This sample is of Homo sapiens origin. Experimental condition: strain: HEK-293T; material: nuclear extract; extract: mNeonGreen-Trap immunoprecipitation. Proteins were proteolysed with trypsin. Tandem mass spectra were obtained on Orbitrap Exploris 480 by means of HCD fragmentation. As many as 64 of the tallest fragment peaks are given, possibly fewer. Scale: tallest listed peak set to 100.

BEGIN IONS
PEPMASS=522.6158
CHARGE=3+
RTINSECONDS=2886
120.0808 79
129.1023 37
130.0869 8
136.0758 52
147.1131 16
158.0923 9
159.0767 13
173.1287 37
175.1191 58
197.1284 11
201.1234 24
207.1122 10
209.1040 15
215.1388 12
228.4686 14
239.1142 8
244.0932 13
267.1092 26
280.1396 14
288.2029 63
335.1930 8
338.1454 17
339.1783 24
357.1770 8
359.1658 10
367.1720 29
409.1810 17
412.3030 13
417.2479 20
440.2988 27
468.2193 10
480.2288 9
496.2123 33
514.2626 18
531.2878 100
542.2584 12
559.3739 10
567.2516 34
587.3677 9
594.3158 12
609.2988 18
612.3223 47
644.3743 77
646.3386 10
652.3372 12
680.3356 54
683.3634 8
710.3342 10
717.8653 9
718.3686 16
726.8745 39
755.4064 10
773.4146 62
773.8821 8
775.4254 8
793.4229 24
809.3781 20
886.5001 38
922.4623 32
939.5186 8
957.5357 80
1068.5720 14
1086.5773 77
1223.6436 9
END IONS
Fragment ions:
175.1191  y1+ +R
288.2029  y2+ +I
417.2479  y3+ +E
531.2878  y4+ +N
644.3743  y5+ +I
773.4146  y6+ +E
886.5001  y7+ +L
957.5357  y8+ +A
1086.5773  y9+ +E
1223.6436  y10+ +H
612.3223  y10++
683.3634  y12++ +AA
726.8745  y13++ +S
201.1234  b2+ +IS
609.2988  b6+
680.3356  b7+ +A
793.4229  b8+ +L
922.4623  b9+ +E
158.0923  y1-NH3+
514.2626  y4-NH3+
755.4064  y6-H2O+
939.5186  y8-H2O+
1068.5720  y9-H2O+
717.8653  y13-H2O++
718.3686  y13-NH3++
173.1287  a2+
652.3372  a7+
159.0767  SA internal
209.1040  AH internal
239.1142  HE-CO internal
244.0932  NE internal
267.1092  HE internal
280.1396  AAH internal
338.1454  AHE internal
357.1770  EIN internal
367.1720  SAAH internal
409.1810  AAHE internal
Peptide call: ISAAHEALEINEIR, probability 99%
Mods: none
Monoisotopic mass: 1564.8209 Da
Precursor error: +3.0 ppm
Matched intensity: 69%
Bond coverage: 12 of 13
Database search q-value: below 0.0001
Protein: Suppressor of tumorigenicity 7 protein (ST7, Q9NRC1)
Position in protein: 203-216
Species: Homo sapiens
Precursor neutral mass: 1564.826 Da